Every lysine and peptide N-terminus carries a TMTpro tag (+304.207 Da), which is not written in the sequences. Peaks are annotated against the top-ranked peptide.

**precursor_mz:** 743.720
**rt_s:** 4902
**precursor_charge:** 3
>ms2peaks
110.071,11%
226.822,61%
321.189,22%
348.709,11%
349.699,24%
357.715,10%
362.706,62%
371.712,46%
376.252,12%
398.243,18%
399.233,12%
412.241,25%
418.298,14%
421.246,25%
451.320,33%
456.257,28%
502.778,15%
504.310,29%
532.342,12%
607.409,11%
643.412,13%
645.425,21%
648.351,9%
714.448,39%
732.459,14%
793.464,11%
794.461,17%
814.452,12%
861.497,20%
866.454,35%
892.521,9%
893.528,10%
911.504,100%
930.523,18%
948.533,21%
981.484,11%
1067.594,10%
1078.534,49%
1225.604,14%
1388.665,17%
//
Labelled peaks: 648.35 y5, 866.45 y7, 981.48 y8, 1078.53 y9, 1225.60 y10, 1388.67 y11, 376.25 b1, 504.31 b2, 321.19 b3²⁺, 371.71 b4²⁺, 421.25 b5²⁺, 502.78 b6²⁺, 362.71 b4-H2O²⁺, 412.24 b5-H2O²⁺, 110.07 Imm-H
Possible identities:
1. AQHTVYFPDAFLTQMR [0.99]
Mods: only the fixed ones
Molecular formula: C96[13C]7H154N24[15N]2O27S
Calculated mass: 2228.1373 Da
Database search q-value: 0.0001
Residues the ladder does not order: A10-F11, L12-R16

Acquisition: Proteolytic enzyme: trypsin. Instrument for these spectra: Orbitrap Fusion Lumos.